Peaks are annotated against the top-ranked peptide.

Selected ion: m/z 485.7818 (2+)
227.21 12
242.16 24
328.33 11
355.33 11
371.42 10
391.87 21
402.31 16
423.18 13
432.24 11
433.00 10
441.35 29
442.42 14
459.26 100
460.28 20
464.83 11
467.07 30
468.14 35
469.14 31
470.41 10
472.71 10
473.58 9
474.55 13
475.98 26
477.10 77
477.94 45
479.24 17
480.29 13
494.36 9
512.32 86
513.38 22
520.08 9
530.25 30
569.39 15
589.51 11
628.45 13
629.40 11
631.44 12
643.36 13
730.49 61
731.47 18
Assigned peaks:
y4 402.31
y5 459.26
y6 530.25
y7 643.36
b2 227.21
b3 328.33
b4 441.35
b5 512.32
b6 569.39
b5-H2O 494.36
p-H2O^2 477.10
y5 iso1 460.28
b5 iso1 513.38
ID: IITLAGPTNA
Assignment confidence: 99%
Cleavages seen: 5 of 9
Observed mass: 969.549 Da
Peptide ends: one end was not made by the enzyme
Order not shown by the fragments: P7-A10

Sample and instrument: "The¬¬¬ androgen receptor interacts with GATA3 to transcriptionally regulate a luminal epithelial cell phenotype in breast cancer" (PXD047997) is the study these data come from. Sample source (organism): Homo sapiens. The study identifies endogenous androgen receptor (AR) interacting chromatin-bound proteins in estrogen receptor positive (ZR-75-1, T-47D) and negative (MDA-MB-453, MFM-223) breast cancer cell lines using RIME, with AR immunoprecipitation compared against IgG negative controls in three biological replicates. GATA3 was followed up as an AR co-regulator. The enzyme used for digestion was trypsin. Fragmentation was carried out by CID, with LTQ Orbitrap Velos as the instrument. Fragment m/z values are accurate only to about 0.5.